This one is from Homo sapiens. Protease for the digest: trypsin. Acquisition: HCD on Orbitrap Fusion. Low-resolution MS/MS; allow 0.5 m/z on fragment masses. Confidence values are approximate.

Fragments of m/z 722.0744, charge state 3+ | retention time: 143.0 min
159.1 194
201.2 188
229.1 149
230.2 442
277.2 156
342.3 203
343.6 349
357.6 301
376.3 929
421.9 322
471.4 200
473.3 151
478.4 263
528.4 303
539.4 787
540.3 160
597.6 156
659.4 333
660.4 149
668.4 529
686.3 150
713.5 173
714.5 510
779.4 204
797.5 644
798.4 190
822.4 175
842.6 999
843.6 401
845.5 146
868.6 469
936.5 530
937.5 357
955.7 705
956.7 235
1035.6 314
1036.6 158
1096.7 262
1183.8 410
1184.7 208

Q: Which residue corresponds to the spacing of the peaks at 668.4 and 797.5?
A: The gap amounts to 129.1; the matching residue is glutamate (E) at residue mass 129.0.

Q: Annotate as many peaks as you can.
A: {"159.1": "imm W", "376.3": "y1", "471.4": "b2", "478.4": "b6(2+)", "528.4": "b3", "539.4": "y2", "540.3": "y2 M+1", "668.4": "y3", "714.5": "b4", "779.4": "y4-18", "797.5": "y4", "798.4": "y4 M+1", "842.6": "b5", "843.6": "b5 M+1", "868.6": "y5", "955.7": "b6", "956.7": "b6 M+1", "1096.7": "y7", "1183.8": "b8", "1184.7": "b8 M+1"}

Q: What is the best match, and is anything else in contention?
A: {"[+229.1629]-LQGWQLIDLAEEYK[+229.1629]": "99%"}